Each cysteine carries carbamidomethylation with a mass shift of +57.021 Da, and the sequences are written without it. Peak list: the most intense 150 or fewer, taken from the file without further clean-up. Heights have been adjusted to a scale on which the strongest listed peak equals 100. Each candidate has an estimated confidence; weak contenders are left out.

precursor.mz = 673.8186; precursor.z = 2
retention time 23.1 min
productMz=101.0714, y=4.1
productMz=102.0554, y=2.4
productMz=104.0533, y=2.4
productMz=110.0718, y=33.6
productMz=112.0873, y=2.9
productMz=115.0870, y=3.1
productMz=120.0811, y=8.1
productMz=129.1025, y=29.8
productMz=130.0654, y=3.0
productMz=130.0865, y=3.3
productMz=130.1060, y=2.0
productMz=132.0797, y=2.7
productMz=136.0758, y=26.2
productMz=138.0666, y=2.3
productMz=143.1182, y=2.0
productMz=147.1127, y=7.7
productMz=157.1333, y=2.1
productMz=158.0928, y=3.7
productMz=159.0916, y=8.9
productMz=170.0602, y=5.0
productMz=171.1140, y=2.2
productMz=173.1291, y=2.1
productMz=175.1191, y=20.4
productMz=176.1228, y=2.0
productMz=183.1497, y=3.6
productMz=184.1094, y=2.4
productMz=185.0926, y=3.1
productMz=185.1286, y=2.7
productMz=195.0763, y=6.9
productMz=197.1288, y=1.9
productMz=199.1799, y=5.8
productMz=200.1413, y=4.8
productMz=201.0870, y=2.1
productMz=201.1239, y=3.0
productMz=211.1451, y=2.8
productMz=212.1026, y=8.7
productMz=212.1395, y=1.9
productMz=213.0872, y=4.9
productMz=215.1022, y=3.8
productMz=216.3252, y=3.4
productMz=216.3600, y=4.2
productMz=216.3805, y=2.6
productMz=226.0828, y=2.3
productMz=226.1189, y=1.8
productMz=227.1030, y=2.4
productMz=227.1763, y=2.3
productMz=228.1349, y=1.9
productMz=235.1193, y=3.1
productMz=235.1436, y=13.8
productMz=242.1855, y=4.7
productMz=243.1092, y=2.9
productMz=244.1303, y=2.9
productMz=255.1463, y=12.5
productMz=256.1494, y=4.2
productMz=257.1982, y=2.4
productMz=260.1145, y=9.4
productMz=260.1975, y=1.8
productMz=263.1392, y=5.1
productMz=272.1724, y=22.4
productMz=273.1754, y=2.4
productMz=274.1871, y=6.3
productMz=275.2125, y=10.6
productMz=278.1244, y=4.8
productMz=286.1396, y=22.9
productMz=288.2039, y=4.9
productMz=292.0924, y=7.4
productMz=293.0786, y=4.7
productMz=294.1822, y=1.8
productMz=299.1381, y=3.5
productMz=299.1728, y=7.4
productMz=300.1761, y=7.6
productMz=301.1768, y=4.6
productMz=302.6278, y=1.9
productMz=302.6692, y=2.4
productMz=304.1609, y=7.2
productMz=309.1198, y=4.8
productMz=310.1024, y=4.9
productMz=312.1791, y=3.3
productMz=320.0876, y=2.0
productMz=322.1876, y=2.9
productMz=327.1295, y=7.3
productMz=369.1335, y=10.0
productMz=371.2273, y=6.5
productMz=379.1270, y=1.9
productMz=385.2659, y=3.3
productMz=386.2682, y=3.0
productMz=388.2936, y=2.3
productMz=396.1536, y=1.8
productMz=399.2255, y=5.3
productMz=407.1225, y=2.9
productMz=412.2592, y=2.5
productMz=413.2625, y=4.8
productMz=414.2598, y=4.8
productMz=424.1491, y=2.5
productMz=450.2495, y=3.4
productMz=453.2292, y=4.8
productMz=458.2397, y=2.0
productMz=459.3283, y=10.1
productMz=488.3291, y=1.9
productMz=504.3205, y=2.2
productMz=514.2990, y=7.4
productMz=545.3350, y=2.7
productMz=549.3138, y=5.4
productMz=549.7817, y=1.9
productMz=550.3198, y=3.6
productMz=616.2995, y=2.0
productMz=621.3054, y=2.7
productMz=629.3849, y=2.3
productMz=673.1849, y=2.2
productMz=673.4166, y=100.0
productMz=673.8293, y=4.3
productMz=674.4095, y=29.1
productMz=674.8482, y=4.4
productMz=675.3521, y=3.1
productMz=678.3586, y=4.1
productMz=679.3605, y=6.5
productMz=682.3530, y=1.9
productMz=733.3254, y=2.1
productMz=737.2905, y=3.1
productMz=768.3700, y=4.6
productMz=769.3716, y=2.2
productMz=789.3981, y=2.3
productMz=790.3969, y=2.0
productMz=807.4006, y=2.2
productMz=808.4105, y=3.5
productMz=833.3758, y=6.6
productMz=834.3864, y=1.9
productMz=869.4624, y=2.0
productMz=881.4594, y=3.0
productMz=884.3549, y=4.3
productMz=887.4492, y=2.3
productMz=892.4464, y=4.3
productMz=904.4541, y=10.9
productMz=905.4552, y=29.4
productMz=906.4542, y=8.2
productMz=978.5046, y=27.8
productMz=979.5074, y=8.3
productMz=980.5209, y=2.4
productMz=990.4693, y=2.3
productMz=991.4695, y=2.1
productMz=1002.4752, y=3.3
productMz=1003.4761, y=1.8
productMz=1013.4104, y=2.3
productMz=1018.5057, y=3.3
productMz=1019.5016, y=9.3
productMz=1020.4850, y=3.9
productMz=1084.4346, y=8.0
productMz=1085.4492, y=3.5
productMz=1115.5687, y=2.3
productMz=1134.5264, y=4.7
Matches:
#1 ACHPIFYGEPR (confident, 99%)
Modified residues: only the fixed ones
Formula: C61H87N17O16S
Mass error: -0.8 ppm
Taxon: Echinococcus multilocularis
Neutral mass: 1345.623 Da
Order not fixed by the main ion series: A1-C2, G8-E9
Fragment ions: imm. H (110.0718); y_8 (978.5046); imm. Y (136.0758); y_2 (272.1724); y_1 (175.1191); y_2-NH3 (255.1463); b_3 (369.1335); y_8 isotope (979.5074); imm. F (120.0811); y_6 (768.3700); y_2-NH3 isotope (256.1494); y_1-NH3 (158.0928); y_7 (881.4594); imm. R-NH3 (112.0873); y_5 (621.3054); y_2 isotope (273.1754); imm. E (102.0554); y_9 (1115.5687); y_6 isotope (769.3716); y_4 (458.2397); y_1 isotope (176.1228); y_9-NH3++ (549.7817)

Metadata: Organism of origin: Echinococcus multilocularis. Recorded for this sample: material: metacestode vesicle tissue; method: nanoLC C18, Q Exactive, data-dependent label-free. The protein sample was treated with trypsin for digestion. Precursor fragmentation: HCD.